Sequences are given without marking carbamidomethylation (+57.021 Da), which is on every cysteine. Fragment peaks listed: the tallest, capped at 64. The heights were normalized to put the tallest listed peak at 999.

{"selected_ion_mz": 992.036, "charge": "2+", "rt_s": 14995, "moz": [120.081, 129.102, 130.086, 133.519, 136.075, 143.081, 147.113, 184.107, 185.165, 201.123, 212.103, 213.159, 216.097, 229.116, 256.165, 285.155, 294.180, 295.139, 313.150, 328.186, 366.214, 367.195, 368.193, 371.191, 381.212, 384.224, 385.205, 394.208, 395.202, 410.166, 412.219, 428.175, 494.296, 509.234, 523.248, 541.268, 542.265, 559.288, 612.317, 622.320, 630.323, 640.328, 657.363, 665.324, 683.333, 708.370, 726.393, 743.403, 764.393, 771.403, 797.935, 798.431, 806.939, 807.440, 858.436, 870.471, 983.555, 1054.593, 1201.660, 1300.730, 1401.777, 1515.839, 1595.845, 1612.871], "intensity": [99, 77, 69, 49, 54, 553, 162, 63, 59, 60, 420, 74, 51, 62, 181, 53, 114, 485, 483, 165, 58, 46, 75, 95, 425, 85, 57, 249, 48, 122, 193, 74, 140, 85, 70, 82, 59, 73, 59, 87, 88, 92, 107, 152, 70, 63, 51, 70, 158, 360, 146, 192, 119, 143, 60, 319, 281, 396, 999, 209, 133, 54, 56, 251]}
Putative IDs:
- (carb)-VLDPNTVFALVNYISFK: high
Mods: carbamylation on the N-terminus
Theoretical neutral mass: 1982.0513 Da
Protein match: Alpha-1-antiproteinase (SERPINA1, P34955)
Position in protein: 197-213
Organism: Bos taurus
Interpreted peaks: 120.081 is imm F | 129.102 is y1-H2O | 130.086 is y1-NH3 | 136.075 is imm Y | 143.081 is b1 | 147.113 is y1 | 184.107 is internal PN-CO | 185.165 is internal LV-CO | 201.123 is internal TV | 212.103 is internal PN | 213.159 is internal LV | 216.097 is internal NT | 229.116 is internal LD | 256.165 is b2 | 294.180 is y2 | 295.139 is internal PNT-H2O | 313.150 is internal PNT | 371.191 is b3 | 381.212 is y3 | 412.219 is internal PNTV | 428.175 is internal DPNT | 494.296 is y4 | 559.288 is internal PNTVF | 630.323 is internal PNTVFA | 640.328 is y5-NH3 | 657.363 is y5 | 665.324 is b6-H2O | 683.333 is b6 | 764.393 is b7-H2O | 771.403 is y6 | 797.935 is y14-H2O²⁺ | 798.431 is y14-NH3²⁺ | 806.939 is y14²⁺ | 807.440 is y14²⁺ isotope | 870.471 is y7 | 983.555 is y8 | 1054.593 is y9 | 1201.660 is y10 | 1300.730 is y11 | 1401.777 is y12 | 1595.845 is y14-NH3 | 1612.871 is y14

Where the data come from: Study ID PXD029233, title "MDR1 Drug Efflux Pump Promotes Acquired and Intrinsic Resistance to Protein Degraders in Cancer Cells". The sample material stems from Homo sapiens. Experimental condition: strain: SUM159; material: cancer cells; resistance: MZ1-resistant; extract: total proteome. Enzyme: trypsin. Which fragmentation method? HCD.